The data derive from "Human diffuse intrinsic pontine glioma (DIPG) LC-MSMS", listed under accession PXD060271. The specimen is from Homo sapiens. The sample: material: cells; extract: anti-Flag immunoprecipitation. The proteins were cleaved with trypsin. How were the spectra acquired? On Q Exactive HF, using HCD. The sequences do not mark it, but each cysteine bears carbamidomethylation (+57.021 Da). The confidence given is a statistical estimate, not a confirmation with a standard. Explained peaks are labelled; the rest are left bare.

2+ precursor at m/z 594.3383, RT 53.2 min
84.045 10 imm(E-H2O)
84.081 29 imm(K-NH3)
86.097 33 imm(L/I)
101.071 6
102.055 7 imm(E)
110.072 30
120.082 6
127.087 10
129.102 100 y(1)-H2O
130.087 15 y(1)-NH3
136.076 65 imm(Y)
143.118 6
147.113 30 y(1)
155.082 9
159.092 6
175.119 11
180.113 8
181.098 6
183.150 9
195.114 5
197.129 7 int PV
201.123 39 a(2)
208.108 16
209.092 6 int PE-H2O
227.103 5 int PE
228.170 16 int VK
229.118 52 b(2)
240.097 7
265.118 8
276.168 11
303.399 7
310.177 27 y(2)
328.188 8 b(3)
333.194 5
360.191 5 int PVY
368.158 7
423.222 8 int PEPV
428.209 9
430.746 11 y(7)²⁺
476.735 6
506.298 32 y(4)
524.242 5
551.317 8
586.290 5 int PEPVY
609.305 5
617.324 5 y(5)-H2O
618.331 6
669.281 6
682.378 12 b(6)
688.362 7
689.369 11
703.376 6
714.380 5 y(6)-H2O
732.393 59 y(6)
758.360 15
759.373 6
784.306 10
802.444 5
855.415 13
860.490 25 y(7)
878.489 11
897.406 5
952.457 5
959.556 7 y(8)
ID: DLVKPEPVYK
Estimated confidence: 99%
Close rivals: none close
Precursor mass error: +1.9 ppm | Share of listed intensity explained: 67% | Bond coverage: 6 of 9 | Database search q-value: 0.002 | Protein match: Very-long-chain (3R)-3-hydroxyacyl-CoA dehydratase 3 (HACD3, Q9P035) | Residues: 63-72 | Taxon: Homo sapiens | Measured neutral mass: 1186.662 Da